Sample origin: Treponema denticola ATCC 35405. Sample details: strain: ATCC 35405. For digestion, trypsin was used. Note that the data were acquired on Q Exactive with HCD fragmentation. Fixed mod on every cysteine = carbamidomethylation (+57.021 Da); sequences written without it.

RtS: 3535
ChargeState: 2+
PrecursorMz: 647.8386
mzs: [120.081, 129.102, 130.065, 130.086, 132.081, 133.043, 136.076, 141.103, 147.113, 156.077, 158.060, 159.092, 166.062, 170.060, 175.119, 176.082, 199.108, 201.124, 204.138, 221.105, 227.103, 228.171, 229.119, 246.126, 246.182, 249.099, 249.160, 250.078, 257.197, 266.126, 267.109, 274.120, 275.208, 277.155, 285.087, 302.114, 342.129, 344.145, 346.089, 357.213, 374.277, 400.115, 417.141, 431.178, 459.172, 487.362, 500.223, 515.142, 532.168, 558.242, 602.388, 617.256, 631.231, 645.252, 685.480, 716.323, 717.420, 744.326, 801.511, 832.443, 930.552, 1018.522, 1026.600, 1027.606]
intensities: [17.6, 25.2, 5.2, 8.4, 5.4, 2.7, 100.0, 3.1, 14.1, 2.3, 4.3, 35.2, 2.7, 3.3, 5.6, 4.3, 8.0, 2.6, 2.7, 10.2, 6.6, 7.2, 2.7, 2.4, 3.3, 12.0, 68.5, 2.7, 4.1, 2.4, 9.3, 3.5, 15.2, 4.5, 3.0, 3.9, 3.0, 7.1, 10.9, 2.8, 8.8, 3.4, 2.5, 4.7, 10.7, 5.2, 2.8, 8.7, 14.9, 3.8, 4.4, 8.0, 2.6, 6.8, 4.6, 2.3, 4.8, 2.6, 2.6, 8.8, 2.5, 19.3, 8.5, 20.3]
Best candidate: YIWDDDIVKK
Reliability: almost certain, 99%
Precursor error: +1.7 ppm
Matched intensity: 65%
Bond coverage: 8 of 9
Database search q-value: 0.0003
Protein match: Large ribosomal subunit protein bL17 (rplQ, Q73PK7)
Location: 69-78
Protein's organism: Treponema denticola
Residues the ladder does not order: Y1-I2
Peak identities: 147.113 y1 +K, 275.208 y2 +K, 374.277 y3 +V, 487.362 y4 +I, 602.388 y5 +D, 717.420 y6 +D, 832.443 y7 +D, 1018.522 y8 +W, 277.155 b2 +YI, 129.102 y1-H2O, 130.086 y1-NH3, 257.197 y2-H2O, 249.160 a2, 201.124 internal DI-CO, 228.171 internal VK, 229.119 internal DI, 274.120 internal WD-CO, 302.114 internal WD, 344.145 internal DDI, 346.089 internal DDD, 417.141 internal WDD, 459.172 internal DDDI, 532.168 internal WDDD, 136.076 imm. Y, 159.092 imm. W